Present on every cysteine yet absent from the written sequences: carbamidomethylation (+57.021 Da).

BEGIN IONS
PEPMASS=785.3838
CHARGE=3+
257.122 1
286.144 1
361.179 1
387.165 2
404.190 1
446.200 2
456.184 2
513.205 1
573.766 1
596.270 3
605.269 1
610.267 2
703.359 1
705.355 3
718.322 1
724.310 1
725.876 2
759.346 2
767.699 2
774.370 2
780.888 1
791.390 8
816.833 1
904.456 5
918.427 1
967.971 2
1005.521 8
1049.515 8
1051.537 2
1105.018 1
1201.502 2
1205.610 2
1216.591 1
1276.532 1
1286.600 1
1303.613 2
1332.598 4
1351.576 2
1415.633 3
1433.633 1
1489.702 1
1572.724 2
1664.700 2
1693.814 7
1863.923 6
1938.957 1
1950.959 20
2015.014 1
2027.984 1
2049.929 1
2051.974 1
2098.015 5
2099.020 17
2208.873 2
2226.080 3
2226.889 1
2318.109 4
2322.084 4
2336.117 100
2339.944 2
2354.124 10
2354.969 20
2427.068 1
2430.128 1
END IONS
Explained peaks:
- y_3+, 361.179
- y_7+, 791.390
- y_9+, 1005.521
- y_15+, 1693.814
- y_17+, 1863.923
- y_18+, 1950.959
- y_19+, 2098.015
- y_19++, 1049.515
- y_20+, 2226.080
- b_2+, 257.122
- b_3+, 404.190
- y_7-NH3+, 774.370
- y_14-H2O++, 780.888
- y_20-NH3++, 1105.018
- b_3-NH3+, 387.165
- b_11-NH3++, 610.267
- b_12-NH3+, 1332.598
- b_13-NH3+, 1433.633
- parent+, 2354.124
Rank 1: QQFSGIDEHGHLTISTELEGR (high)
PTMs: none; Formula: C100H156N30O36; Precursor mass error: -0.1 ppm; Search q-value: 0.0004; Species: Mus musculus; Measured neutral mass: 2353.130 Da; Order not fixed by the main ion series: G5-I6, D7-L12, T13-I14, S15-L18, E19-R21

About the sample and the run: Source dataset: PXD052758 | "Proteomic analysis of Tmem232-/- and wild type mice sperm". This sample is of Mus musculus origin. Peptides were produced with trypsin as the protease. The measurements were made on timsTOF Pro. Where isotope peaks gave a fragment's charge, it was converted to its singly charged m/z.